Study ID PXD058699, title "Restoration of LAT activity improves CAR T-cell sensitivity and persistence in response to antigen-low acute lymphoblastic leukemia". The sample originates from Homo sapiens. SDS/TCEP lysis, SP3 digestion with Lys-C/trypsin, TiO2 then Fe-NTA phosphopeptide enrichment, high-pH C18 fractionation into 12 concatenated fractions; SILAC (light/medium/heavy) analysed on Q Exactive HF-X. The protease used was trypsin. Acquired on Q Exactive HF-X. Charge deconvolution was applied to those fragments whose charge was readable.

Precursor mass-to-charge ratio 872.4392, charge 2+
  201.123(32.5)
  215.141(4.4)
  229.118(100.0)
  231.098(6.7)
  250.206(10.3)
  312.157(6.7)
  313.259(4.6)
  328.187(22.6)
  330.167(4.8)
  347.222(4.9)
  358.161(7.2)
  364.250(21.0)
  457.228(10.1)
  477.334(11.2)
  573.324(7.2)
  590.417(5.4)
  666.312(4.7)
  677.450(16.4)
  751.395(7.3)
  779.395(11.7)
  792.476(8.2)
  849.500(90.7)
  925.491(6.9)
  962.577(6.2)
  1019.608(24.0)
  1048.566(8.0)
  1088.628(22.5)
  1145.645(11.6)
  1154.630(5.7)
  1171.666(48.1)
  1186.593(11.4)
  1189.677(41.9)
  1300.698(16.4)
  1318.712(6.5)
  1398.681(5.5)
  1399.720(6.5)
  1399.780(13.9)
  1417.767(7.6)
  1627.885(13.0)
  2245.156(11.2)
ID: VEVETS(ph)GIGDSLLNVK(+4)
Probability: 99%
Calculated mass: 1742.8641 Da
Mass error: -0.2 ppm
Matched intensity: 72%
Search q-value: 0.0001
Protein match: Zinc finger CCCH domain-containing protein 11A (ZC3H11A, O75152)
Stretches of unproven order: V1-E2, V15-K16
Assigned peaks:
y2 +VK(+4): 250.206
y3 +N: 364.250
y4 +L: 477.334
y5 +L: 590.417
y6 +S: 677.450
y7 +D: 792.476
y8 +G: 849.500
y9 +I: 962.577
y10 +G: 1019.608
y11 +S(ph): 1186.593
b2 +VE: 229.118
b3 +V: 328.187
b4 +E: 457.228
y3-NH3: 347.222
y11-H3PO4: 1088.628
y12-H3PO4: 1189.677
y13-H3PO4: 1318.712
y13-H2O: 1398.681
a2: 201.123
internal ET: 231.098
internal VET-H2O: 312.157
internal VET: 330.167
internal EVE: 358.161